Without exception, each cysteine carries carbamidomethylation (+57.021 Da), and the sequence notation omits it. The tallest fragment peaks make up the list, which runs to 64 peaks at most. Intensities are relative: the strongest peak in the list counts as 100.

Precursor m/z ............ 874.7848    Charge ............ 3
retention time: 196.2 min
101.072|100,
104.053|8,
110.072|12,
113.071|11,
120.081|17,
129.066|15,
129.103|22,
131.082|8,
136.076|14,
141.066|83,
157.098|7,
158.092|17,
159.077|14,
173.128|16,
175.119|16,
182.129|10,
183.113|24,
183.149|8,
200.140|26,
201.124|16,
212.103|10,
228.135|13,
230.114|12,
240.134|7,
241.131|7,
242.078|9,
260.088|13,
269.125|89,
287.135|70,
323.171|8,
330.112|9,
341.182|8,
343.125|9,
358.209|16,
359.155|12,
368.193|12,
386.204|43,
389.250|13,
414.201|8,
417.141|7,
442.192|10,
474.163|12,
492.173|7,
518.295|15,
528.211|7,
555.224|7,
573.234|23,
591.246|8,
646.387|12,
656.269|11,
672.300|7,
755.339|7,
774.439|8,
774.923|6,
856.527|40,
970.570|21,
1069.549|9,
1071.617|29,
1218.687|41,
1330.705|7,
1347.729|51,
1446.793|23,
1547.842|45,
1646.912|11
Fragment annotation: 175.119: y1 +R; 389.250: y3 +TL; 518.295: y4 +E; 646.387: y5 +K; 856.527: y7 +PL; 970.570: y8 +N; 1071.617: y9 +T; 1218.687: y10 +F; 1347.729: y11 +E; 1446.793: y12 +V; 1547.842: y13 +T; 1646.912: y14 +V; 1069.549: y19++; 159.077: b2 +GT; 287.135: b3 +Q; 386.204: b4 +V; 158.092: y1-NH3; 1330.705: y11-NH3; 141.066: b2-H2O; 269.125: b3-H2O; 368.193: b4-H2O; 131.082: a2; 358.209: a4; 129.103: int. VG-CO; 157.098: int. VG; 173.128: int. TV-CO; 183.113: int. TV-H2O; 200.140: int. QV-CO; 201.124: int. TV; 212.103: int. NP; 228.135: int. QV; 230.114: int. TQ; 242.078: int. GSD-H2O; 260.088: int. GSD; 359.155: int. VGSD; 101.072: immonium Q; 104.053: immonium M; 120.081: immonium F
Top hit: GTQVVGSDMTVTVEFTNPLKETLR, probability 0.85 or GTQVVGSDMTVTVQ(+0.98)FTNPLKETLR, probability 0.05
Formula: C113H188N30O39S; Theoretical neutral mass: 2621.3371 Da; Error: -1.7 ppm; Intensity explained: 80%; Bond coverage: 16 of 23; Measured neutral mass: 2621.333 Da

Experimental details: The sample originates from Homo sapiens. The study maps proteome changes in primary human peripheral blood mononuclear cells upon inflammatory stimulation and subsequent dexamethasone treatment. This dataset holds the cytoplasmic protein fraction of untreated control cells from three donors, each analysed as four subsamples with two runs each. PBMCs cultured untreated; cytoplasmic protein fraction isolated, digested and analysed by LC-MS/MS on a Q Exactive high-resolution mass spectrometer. Experimental condition: material: peripheral blood mononuclear cells; treatment: untreated control; extract: cytoplasmic proteins; method: LC-MS/MS, Q Exactive. Fragmentation type: HCD.